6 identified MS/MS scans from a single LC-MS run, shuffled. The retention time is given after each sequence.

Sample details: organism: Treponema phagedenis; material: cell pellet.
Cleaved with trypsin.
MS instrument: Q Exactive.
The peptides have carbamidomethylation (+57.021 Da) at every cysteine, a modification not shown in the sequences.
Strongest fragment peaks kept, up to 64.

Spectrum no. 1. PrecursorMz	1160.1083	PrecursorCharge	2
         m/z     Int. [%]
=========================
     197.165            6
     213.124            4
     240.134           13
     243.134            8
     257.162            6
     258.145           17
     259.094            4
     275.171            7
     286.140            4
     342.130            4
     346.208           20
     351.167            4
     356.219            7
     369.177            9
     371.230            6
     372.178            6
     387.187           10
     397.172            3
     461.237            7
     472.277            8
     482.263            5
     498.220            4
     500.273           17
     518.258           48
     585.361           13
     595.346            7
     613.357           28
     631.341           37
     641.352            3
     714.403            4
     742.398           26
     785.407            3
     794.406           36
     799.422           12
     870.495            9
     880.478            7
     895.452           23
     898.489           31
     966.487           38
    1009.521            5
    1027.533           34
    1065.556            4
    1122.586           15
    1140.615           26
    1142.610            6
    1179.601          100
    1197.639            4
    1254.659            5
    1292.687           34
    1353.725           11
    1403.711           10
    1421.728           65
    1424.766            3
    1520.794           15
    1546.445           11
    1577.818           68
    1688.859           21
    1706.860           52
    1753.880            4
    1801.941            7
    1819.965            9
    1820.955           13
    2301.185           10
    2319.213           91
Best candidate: KEELLEGVEIGGVATYLGDAQK
Posterior probability: 99%
Fragment matches: 275.171 [y2 +QK], 346.208 [y3 +A], 461.237 [y4 +D], 518.258 [y5 +G], 631.341 [y6 +L], 794.406 [y7 +Y], 895.452 [y8 +T], 966.487 [y9 +A], 1065.556 [y10 +V], 1122.586 [y11 +G], 1179.601 [y12 +G], 1292.687 [y13 +I], 1421.728 [y14 +E], 1520.794 [y15 +V], 1577.818 [y16 +G], 1706.860 [y17 +E], 258.145 [b2 +KE], 387.187 [b3 +E], 500.273 [b4 +L], 613.357 [b5 +L], 742.398 [b6 +E], 799.422 [b7 +G], 898.489 [b8 +V], 1027.533 [b9 +E], 1140.615 [b10 +I], 1197.639 [b11 +G], 1254.659 [b12 +G], 1353.725 [b13 +V], 1424.766 [b14 +A], 257.162 [y2-H2O], 1403.711 [y14-H2O], 240.134 [b2-H2O], 369.177 [b3-H2O], 482.263 [b4-H2O], 595.346 [b5-H2O], 880.478 [b8-H2O], 1009.521 [b9-H2O], 472.277 [a4], 585.361 [a5], 714.403 [a6], 870.495 [a8], 2319.213 [p], 243.134 [int EL], 259.094 [int EE], 286.140 [int EGV], 356.219 [int ELL], 372.178 [int EEL]
Eluted at 63.8 min

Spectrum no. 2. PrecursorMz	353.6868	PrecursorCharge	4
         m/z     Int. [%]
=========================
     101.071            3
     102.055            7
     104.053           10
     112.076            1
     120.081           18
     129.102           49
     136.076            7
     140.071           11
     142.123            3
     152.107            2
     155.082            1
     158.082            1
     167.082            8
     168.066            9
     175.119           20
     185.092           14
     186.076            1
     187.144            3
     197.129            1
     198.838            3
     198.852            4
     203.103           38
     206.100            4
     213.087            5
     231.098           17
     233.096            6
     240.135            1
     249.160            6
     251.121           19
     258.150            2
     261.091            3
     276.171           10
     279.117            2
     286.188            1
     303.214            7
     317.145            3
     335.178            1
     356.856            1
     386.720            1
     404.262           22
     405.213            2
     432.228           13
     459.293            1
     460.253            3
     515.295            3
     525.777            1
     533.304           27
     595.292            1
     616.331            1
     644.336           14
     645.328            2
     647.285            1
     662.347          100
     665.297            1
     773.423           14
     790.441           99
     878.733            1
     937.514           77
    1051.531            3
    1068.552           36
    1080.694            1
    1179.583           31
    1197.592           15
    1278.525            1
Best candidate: LTEMFKEETKR
Posterior probability: 99%
Fragment matches: 175.119 [y1 +R], 303.214 [y2 +K], 404.262 [y3 +T], 533.304 [y4 +E], 662.347 [y5 +E], 790.441 [y6 +K], 937.514 [y7 +F], 1068.552 [y8 +M], 356.856 [y8+++], 1197.592 [y9 +E], 286.188 [y2-NH3], 515.295 [y4-H2O], 258.150 [y4-H2O++], 644.336 [y5-H2O], 386.720 [y6-H2O++], 460.253 [y7-H2O++], 1051.531 [y8-NH3], 525.777 [y8-H2O++], 1179.583 [y9-H2O], 197.129 [b2-H2O], 187.144 [a2], 203.103 [int TE-CO], 213.087 [int TE-H2O], 231.098 [int TE], 233.096 [int EM-CO], 251.121 [int MF-CO], 261.091 [int EM], 276.171 [int FK], 279.117 [int MF], 405.213 [int FKE], 102.055 [Imm-E], 104.053 [Imm-M], 120.081 [Imm-F]
Eluted at 27.1 min

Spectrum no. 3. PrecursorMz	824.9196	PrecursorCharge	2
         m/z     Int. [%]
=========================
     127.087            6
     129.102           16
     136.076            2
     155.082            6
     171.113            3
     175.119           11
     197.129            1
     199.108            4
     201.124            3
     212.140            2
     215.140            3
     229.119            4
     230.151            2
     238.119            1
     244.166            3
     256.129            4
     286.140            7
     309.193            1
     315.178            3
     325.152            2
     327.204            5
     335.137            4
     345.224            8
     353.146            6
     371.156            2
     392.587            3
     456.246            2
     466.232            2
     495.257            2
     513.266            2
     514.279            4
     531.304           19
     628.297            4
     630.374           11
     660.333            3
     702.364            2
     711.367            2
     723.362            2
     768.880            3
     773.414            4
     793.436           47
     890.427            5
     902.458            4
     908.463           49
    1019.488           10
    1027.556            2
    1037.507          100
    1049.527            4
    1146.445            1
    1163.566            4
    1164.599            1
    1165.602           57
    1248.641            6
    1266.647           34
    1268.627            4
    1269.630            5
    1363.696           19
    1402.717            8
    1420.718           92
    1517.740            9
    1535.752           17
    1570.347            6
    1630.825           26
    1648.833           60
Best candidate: IDGPTKEDYVWGLR
Posterior probability: 99%
Fragment matches: 175.119 [y1 +R], 345.224 [y3 +GL], 531.304 [y4 +W], 630.374 [y5 +V], 793.436 [y6 +Y], 908.463 [y7 +D], 1037.507 [y8 +E], 1165.602 [y9 +K], 1266.647 [y10 +T], 1363.696 [y11 +P], 1420.718 [y12 +G], 1535.752 [y13 +D], 229.119 [b2 +ID], 286.140 [b3 +G], 514.279 [y4-NH3], 1248.641 [y10-H2O], 1402.717 [y12-H2O], 1517.740 [y13-H2O], 466.232 [b5-H2O], 723.362 [b7-H2O], 201.124 [a2], 1648.833 [p], 127.087 [int GP-CO], 155.082 [int GP], 171.113 [int GL], 199.108 [int PT], 212.140 [int TK-H2O], 230.151 [int TK], 238.119 [int GPT-H2O], 256.129 [int GPT], 309.193 [int PTK-H2O], 327.204 [int PTK], 371.156 [int DGPT], 456.246 [int PTKE], 136.076 [Imm-Y]
Further peaks fit a co-eluting peptide: EINENFEIVQEER, 2+, precursor 824.90. Ions: 660.333 [y5], 773.414 [y6], 902.458 [y7], 1049.527 [y8], 1163.566 [y9]
Eluted at 49.8 min

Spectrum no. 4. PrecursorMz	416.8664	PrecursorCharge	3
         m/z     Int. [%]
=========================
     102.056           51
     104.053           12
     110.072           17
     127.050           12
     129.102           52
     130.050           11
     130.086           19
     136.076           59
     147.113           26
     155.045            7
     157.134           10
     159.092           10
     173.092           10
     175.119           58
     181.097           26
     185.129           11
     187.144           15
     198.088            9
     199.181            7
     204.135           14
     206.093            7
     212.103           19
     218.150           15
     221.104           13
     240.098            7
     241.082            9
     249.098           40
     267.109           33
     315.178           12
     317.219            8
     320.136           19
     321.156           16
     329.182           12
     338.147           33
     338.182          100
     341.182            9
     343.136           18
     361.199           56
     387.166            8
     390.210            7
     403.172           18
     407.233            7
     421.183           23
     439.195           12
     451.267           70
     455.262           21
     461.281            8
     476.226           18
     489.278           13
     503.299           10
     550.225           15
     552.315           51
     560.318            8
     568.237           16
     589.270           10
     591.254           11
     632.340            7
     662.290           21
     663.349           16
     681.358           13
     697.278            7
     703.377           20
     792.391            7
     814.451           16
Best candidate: EHATEETLYR
Posterior probability: 99%
Fragment matches: 175.119 [y1 +R], 338.182 [y2 +Y], 451.267 [y3 +L], 552.315 [y4 +T], 681.358 [y5 +E], 341.182 [y5++], 267.109 [b2 +EH], 338.147 [b3 +A], 439.195 [b4 +T], 568.237 [b5 +E], 697.278 [b6 +E], 321.156 [y2-NH3], 663.349 [y5-H2O], 792.391 [y6-H2O], 249.098 [b2-H2O], 320.136 [b3-H2O], 421.183 [b4-H2O], 550.225 [b5-H2O], 102.056 [a1], 173.092 [int AT], 110.072 [Imm-H], 136.076 [Imm-Y]
Further peaks fit a co-eluting peptide: KAEWLGK, 2+, precursor 416.24. Ions: 147.113 [y1], 204.135 [y2], 317.219 [y3], 329.182 [b3], 503.299 [y4], 632.340 [y5], 703.377 [y6]
Eluted at 24.2 min

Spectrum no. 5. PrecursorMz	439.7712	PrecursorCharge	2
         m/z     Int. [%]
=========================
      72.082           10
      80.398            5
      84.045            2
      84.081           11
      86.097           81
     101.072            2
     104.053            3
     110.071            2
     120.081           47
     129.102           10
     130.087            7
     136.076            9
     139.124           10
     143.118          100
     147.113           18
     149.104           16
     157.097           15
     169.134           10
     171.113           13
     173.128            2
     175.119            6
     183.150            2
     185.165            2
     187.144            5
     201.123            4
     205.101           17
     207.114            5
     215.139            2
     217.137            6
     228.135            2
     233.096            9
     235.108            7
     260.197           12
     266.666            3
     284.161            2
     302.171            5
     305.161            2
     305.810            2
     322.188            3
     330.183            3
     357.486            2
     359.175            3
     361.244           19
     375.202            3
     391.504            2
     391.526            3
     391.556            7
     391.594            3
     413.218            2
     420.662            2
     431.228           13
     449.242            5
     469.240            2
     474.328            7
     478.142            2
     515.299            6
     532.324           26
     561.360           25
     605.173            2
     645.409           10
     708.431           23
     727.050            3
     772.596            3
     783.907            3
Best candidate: GIFSITLK
Posterior probability: 99%
Fragment matches: 147.113 [y1 +K], 260.197 [y2 +L], 361.244 [y3 +T], 474.328 [y4 +I], 561.360 [y5 +S], 708.431 [y6 +F], 171.113 [b2 +GI], 129.102 [y1-H2O], 130.087 [y1-NH3], 143.118 [a2], 173.128 [int SI-CO], 187.144 [int IT-CO], 201.123 [int SI], 207.114 [int FS-CO], 215.139 [int IT], 235.108 [int FS], 284.161 [int SIT-H2O], 302.171 [int SIT], 449.242 [int FSIT], 84.081 [Imm-K-NH3], 86.097 [Imm-L/I], 120.081 [Imm-F]
Eluted at 57.8 min

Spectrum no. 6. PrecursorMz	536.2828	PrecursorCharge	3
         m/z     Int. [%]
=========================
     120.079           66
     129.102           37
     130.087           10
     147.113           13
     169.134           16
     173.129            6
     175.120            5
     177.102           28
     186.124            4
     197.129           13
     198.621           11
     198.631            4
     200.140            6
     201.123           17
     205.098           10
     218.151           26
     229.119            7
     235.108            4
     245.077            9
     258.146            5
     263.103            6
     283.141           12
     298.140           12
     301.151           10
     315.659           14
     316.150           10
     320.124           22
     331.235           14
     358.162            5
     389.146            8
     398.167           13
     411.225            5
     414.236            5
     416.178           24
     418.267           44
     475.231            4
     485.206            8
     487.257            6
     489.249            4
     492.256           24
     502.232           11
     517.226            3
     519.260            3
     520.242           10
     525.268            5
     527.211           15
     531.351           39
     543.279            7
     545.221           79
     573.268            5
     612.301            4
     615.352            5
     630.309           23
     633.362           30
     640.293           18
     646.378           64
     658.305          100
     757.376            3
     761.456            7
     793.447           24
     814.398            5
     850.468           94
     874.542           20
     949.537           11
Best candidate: DGKDEIVGFDISIAK
Posterior probability: 99%
Fragment matches: 147.113 [y1 +K], 218.151 [y2 +A], 331.235 [y3 +I], 418.267 [y4 +S], 531.351 [y5 +I], 646.378 [y6 +D], 793.447 [y7 +F], 850.468 [y8 +G], 949.537 [y9 +V], 301.151 [b3 +DGK], 416.178 [b4 +D], 545.221 [b5 +E], 658.305 [b6 +I], 757.376 [b7 +V], 814.398 [b8 +G], 129.102 [y1-H2O], 130.087 [y1-NH3], 200.140 [y2-H2O], 201.123 [y2-NH3], 283.141 [b3-H2O], 398.167 [b4-H2O], 527.211 [b5-H2O], 640.293 [b6-H2O], 517.226 [a5], 630.309 [a6], 177.102 [int GF-CO], 186.124 [int GK], 205.098 [int GF], 229.119 [int DI], 235.108 [int FD-CO], 245.077 [int DE], 263.103 [int FD], 298.140 [int DIS-H2O], 316.150 [int DIS], 320.124 [int GFD], 358.162 [int DEI], 120.079 [Imm-F]
Eluted at 58.7 min